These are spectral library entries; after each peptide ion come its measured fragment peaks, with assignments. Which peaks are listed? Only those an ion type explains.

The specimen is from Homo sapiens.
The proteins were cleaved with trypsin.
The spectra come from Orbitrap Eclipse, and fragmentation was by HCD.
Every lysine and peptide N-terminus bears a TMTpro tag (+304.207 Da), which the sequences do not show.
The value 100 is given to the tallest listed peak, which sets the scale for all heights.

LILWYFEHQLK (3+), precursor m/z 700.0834
110.071	78 (imm(H))
120.081	41 (imm(F))
136.076	44 (imm(Y))
159.092	45 (imm(W))
249.098	14 (int EH-H2O)
266.125	15 (int HQ)
267.109	8 (int EH)
277.118	3 (int FE)
300.171	4 (int LW)
305.214	23 (whole tag)
377.156	4 (int EHQ-H2O)
379.207	3 (int HQL)
390.304	17 (a1+)
395.167	4 (int EHQ)
414.177	4 (int FEH)
415.264	3 (y4++)
418.299	60 (b1+)
451.320	71 (y1+)
503.387	6 (a2+)
531.383	69 (b2+)
564.404	60 (y2+)
616.473	5 (a3+)
644.467	100 (b3+)
674.452	4 (y3-H2O+)
675.436	15 (y3-NH3+)
692.462	22 (y3+)
802.550	14 (a4+)
829.521	15 (y4+)
830.544	39 (b4+)
958.564	3 (y5+)
965.616	5 (a5+)
966.617	5 (a5+ 13C)
993.608	19 (b5+)
994.611	21 (b5+ 13C)
1105.632	3 (y6+)
1140.676	6 (b6+)
1141.679	7 (b6+ 13C)
1268.690	4 (y7+)
1269.710	10 (b7+)
Conf.: 99%